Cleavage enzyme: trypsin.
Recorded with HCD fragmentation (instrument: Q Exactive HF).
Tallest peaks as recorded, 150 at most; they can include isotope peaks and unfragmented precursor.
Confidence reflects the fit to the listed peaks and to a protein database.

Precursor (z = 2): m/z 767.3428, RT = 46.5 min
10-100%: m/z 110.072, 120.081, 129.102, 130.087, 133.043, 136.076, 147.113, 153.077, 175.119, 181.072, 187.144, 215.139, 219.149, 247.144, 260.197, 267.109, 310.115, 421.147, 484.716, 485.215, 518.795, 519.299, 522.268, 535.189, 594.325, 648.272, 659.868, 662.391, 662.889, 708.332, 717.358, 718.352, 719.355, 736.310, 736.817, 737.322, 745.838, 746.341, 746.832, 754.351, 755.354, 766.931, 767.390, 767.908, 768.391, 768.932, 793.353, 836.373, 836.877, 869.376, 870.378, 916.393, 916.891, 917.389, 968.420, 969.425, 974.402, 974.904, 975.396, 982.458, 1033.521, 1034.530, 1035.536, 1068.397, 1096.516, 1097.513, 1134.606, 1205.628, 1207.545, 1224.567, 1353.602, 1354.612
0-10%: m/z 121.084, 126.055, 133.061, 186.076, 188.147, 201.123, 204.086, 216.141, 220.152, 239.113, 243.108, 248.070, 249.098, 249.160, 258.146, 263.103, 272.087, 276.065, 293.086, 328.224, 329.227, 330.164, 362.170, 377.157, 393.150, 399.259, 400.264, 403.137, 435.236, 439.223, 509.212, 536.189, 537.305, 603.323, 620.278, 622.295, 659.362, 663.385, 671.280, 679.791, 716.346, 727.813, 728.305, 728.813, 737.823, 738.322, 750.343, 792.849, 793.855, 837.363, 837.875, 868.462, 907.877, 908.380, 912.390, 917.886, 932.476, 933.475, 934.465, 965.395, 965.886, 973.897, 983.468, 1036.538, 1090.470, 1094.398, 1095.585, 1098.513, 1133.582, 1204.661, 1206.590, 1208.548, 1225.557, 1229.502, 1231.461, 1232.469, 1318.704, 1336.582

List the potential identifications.
[Carbamyl]-HEQNIDC[Carbamidomethyl]GGGYIK - 90%

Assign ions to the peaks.
y1 +K = 147.113 | y2 +I = 260.197 | y5 +GGY = 537.305 | y6 +G = 594.325 | y7 +C[Carbamidomethyl] = 754.351 | y8 +D = 869.376 | y9 +I = 982.458 | y10 +N = 1096.516 | y11 +Q = 1224.567 | y12 +E = 1353.602 | b1 +[Carbamyl]-H = 181.072 | b2 +E = 310.115 | y1-H2O = 129.102 | y1-NH3 = 130.087 | y7-NH3 = 737.322 | y11-NH3 = 1207.545 | y12-NH3 = 1336.582 | b3-NH3 = 421.147 | b4-NH3 = 535.189 | b5-NH3 = 648.272 | b10-NH3 = 1094.398 | a1 = 153.077 | H immonium = 110.072 | C(cam) immonium = 133.043 | Y immonium = 136.076 | b4-NH3 isotope = 536.189 | y7-NH3 isotope = 738.322 | y7 isotope = 755.354 | y8 isotope = 870.378 | y9 isotope = 983.468 | y10 isotope = 1097.513 | y10 2nd isotope = 1098.513 | y11-NH3 isotope = 1208.548 | y12 isotope = 1354.612

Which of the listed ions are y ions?
y1, y2, y5, y6, y7, y8, y9, y10, y11 and y12.

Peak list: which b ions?
b1 and b2.